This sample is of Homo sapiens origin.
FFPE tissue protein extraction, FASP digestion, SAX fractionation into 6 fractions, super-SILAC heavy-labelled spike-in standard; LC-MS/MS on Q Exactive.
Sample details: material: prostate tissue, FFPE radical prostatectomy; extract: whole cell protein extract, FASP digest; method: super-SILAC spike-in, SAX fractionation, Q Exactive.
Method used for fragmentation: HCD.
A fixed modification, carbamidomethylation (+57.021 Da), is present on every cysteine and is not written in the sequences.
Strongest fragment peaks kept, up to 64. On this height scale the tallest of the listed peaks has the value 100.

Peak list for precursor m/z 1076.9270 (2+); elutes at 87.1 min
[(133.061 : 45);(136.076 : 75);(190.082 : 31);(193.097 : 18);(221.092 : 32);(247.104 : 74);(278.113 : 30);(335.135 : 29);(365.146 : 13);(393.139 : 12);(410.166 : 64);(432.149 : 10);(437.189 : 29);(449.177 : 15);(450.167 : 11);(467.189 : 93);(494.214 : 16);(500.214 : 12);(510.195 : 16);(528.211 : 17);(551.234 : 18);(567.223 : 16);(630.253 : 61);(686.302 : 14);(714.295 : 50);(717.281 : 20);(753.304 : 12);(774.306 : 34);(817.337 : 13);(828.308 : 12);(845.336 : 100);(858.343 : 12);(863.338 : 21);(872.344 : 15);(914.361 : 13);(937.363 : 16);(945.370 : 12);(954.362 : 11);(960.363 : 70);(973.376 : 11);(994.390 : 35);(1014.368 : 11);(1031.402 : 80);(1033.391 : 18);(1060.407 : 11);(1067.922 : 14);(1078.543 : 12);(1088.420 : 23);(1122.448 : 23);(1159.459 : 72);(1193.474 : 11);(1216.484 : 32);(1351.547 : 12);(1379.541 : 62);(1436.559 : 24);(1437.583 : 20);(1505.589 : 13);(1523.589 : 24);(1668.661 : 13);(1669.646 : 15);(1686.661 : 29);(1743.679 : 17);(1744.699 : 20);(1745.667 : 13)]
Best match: GGANHGGYMN(deam)AGAGYGSYGYGGN
Estimated probability: 99%
Modified residues: deamidation on N10; Elemental formula: C91H121N27O33S; Calculated monoisotopic mass: 2151.8341 Da; Share of listed intensity explained: 87%; Taxon: Homo sapiens; Neutral mass: 2151.839 Da; Order not shown by the fragments: G1-H5
Identified fragments: 133.061 y1, 190.082 y2, 247.104 y3, 410.166 y4, 467.189 y5, 630.253 y6, 717.281 y7, 774.306 y8, 937.363 y9, 994.390 y10, 1122.448 y12, 437.189 b5, 494.214 b6, 551.234 b7, 714.295 b8, 845.336 b9, 960.363 b10, 1031.402 b11, 1088.420 b12, 1159.459 b13, 1216.484 b14, 1379.541 b15, 1436.559 b16, 1523.589 b17, 1686.661 b18, 1743.679 b19, 872.344 b19++, 393.139 y4-NH3, 450.167 y5-NH3, 828.308 b9-NH3, 1014.368 b11-NH3, 1505.589 b17-H2O, 753.304 b17-H2O++, 1668.661 b18-H2O, 1669.646 b18-NH3, 863.338 b19-H2O++, 945.370 b20-NH3++, 973.376 b21-H2O++, 686.302 a8, 817.337 a9, 1351.547 a15, 1067.922 prec-H2O++, 193.097 internal GY-CO, 221.092 internal GY, 278.113 internal GGY, 335.135 internal GYGG, 365.146 internal GYGS, 136.076 Imm-Y